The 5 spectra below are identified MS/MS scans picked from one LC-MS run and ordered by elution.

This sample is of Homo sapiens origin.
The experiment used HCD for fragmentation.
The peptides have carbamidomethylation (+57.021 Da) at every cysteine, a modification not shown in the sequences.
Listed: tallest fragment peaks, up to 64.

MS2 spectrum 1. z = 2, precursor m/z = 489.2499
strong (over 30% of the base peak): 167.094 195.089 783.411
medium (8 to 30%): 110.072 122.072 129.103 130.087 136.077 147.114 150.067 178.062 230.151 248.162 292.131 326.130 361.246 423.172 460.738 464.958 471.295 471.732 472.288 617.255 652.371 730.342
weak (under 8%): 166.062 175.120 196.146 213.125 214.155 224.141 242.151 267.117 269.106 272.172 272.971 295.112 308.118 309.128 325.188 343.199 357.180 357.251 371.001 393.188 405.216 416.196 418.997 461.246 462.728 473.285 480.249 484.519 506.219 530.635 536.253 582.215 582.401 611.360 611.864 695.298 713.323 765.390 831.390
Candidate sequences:
#1 GHMYQLTK - confident
Fragment assignments:
110.072 → imm(H)
129.103 → y1-H2O
130.087 → y1-NH3
136.077 → imm(Y)
147.114 → y1
167.094 → a2
195.089 → b2
214.155 → internal QL-CO
230.151 → y2-H2O
242.151 → internal QL
248.162 → y2
267.117 → internal MY-CO
269.106 → internal HM
292.131 → internal YQ
295.112 → internal MY
308.118 → b3-H2O
309.128 → b5^2+
325.188 → internal QLT-H2O
326.130 → b3
343.199 → internal QLT
361.246 → y3
405.216 → internal YQL
416.196 → b7^2+
423.172 → internal MYQ
460.738 → y7^2+
471.295 → y4-H2O
480.249 → precursor-H2O^2+
536.253 → internal MYQL
617.255 → b5
652.371 → y5
730.342 → b6
783.411 → y6
831.390 → b7

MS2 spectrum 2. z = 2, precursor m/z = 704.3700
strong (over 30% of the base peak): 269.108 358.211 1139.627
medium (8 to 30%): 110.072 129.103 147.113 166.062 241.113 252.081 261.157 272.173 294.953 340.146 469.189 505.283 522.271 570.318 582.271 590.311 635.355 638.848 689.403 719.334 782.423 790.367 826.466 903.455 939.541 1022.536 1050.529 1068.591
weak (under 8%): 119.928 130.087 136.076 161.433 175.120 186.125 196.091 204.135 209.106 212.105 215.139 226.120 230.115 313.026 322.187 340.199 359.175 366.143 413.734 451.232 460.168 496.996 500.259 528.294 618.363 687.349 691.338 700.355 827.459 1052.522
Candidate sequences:
#1 MHAELHALFPGGK - confident
Fragment assignments:
110.072 → imm(H)
129.103 → y1-H2O
130.087 → y1-NH3
147.113 → y1
186.125 → y2-H2O
204.135 → y2
209.106 → internal HA
212.105 → internal PGG
241.113 → a2
261.157 → y3
269.108 → b2
322.187 → internal LHA
340.146 → b3
340.199 → y4-H2O
358.211 → y4
359.175 → internal FPGG
413.734 → y8^2+
451.232 → internal HAEL
469.189 → b4
505.283 → y5
570.318 → y11^2+
582.271 → b5
618.363 → y6
638.848 → y12^2+
689.403 → y7
691.338 → a6
719.334 → b6
790.367 → b7
826.466 → y8
903.455 → b8
939.541 → y9
1022.536 → a9
1050.529 → b9
1068.591 → y10
1139.627 → y11

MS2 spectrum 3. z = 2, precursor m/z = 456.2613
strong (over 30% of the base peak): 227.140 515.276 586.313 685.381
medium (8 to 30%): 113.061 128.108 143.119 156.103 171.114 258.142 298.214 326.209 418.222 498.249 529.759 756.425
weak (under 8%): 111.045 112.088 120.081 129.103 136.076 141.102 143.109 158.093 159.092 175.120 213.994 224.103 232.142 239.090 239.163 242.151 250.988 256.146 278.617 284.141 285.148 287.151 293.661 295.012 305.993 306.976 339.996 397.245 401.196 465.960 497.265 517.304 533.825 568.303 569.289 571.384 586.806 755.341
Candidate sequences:
#1 [+42.0106]-LAVAPWGR - confident
Fragment assignments:
112.088 → imm(R-NH3)
128.108 → a1
143.119 → internal AV-CO
156.103 → b1
158.093 → y1-NH3
159.092 → imm(W)
171.114 → internal AV
175.120 → y1
227.140 → b2
232.142 → y2
242.151 → internal AVA
256.146 → internal PW-CO
258.142 → y4^2+
284.141 → internal PW
285.148 → y5-NH3^2+
293.661 → y5^2+
298.214 → a3
326.209 → b3
397.245 → b4
401.196 → y3-NH3
418.222 → y3
497.265 → y4-H2O
498.249 → y4-NH3
515.276 → y4
569.289 → y5-NH3
586.313 → y5
685.381 → y6
756.425 → y7

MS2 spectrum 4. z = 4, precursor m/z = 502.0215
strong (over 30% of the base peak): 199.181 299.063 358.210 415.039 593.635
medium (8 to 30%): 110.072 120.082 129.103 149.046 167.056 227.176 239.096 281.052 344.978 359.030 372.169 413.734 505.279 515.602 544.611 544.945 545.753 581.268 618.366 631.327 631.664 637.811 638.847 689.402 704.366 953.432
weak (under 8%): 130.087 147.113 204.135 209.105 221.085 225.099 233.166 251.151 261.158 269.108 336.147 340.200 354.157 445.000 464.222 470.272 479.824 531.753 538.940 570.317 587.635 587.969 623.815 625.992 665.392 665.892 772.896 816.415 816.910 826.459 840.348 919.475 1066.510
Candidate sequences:
#1 IIFSHMHAELHALFPGGK - confident
Fragment assignments:
110.072 → imm(H)
120.082 → imm(F)
129.103 → y1-H2O
130.087 → y1-NH3
147.113 → y1
199.181 → a2
204.135 → y2
209.105 → internal HA
225.099 → internal SH
227.176 → b2
251.151 → internal LH
261.158 → y3
269.108 → internal HM
340.200 → y4-H2O
354.157 → internal FSH-H2O
358.210 → y4
372.169 → internal FSH
413.734 → y8^2+
470.272 → y9^2+
505.279 → y5
515.602 → y14^3+
544.611 → y15^3+
544.945 → y15^3+ M+1
570.317 → y11^2+
593.635 → y16^3+
618.366 → y6
631.327 → y17^3+
631.664 → y17^3+ M+1
638.847 → y12^2+
689.402 → y7
704.366 → y13^2+
772.896 → y14^2+
816.415 → y15^2+
826.459 → y8
1066.510 → b9

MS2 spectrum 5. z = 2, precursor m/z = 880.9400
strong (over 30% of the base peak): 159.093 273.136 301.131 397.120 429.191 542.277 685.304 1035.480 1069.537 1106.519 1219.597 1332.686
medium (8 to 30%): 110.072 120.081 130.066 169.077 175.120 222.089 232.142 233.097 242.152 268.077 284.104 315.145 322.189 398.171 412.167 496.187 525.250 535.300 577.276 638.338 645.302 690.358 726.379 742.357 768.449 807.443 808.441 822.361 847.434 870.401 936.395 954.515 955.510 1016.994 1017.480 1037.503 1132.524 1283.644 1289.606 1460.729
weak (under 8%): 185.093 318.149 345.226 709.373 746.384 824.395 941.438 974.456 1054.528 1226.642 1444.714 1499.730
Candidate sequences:
#1 NWQLLAVNHPGYMAF - confident
Fragment assignments:
110.072 → imm(H)
120.081 → imm(F)
159.093 → imm(W)
242.152 → internal QL
273.136 → a2
284.104 → b2-NH3
301.131 → b2
315.145 → internal WQ
318.149 → internal PGY
412.167 → b3-NH3
429.191 → b3
525.250 → b4-NH3
542.277 → b4
638.338 → b5-NH3
685.304 → y6
709.373 → b6-NH3
807.443 → b7-H2O
808.441 → b7-NH3
822.361 → y7
936.395 → y8
1035.480 → y9
1106.519 → y10
1219.597 → y11
1332.686 → y12
1460.729 → y13